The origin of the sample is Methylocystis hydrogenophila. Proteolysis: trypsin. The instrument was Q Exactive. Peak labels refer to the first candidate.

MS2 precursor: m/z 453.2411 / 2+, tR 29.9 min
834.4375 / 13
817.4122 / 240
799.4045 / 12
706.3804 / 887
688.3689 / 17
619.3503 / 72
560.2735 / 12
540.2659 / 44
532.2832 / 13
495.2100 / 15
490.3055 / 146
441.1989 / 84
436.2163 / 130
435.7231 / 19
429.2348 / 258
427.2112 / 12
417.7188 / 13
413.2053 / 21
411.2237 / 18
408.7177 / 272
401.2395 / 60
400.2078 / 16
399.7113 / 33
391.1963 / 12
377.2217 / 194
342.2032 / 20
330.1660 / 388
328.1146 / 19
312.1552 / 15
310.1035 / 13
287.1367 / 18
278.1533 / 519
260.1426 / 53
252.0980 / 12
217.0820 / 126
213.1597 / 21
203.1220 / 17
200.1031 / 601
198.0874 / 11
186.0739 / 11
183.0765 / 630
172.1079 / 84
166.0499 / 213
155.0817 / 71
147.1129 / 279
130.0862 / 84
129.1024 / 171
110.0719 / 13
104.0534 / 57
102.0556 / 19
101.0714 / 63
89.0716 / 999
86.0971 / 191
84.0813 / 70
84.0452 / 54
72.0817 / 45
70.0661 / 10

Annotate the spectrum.
706.3804 (y6); 183.0765 (b2-NH3); 200.1031 (b2); 278.1533 (y2); 330.1660 (internal-SEL); 147.1129 (y1); 408.7177 (y7-H2O++); 429.2348 (internal-SELV); 817.4122 (y7-NH3); 377.2217 (y3); 86.0971 (Imm-L/I); 129.1024 (y1-H2O); 490.3055 (y4); 217.0820 (internal-SE); 172.1079 (a2); 130.0862 (y1-NH3); 619.3503 (y5); 84.0813 (Imm-K-NH3); 101.0714 (Imm-Q); 104.0534 (Imm-M); 84.0452 (Imm-E-H2O); 260.1426 (y2-H2O); 72.0817 (Imm-V); 213.1597 (internal-LV); 342.2032 (internal-ELV); 102.0556 (Imm-E); 287.1367 (b3); 688.3689 (y6-H2O); 312.1552 (internal-SEL-H2O); 834.4375 (y7); 417.7188 (y7++)

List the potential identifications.
AQSELVMK
Reliability: 99%
Not ruled out: none close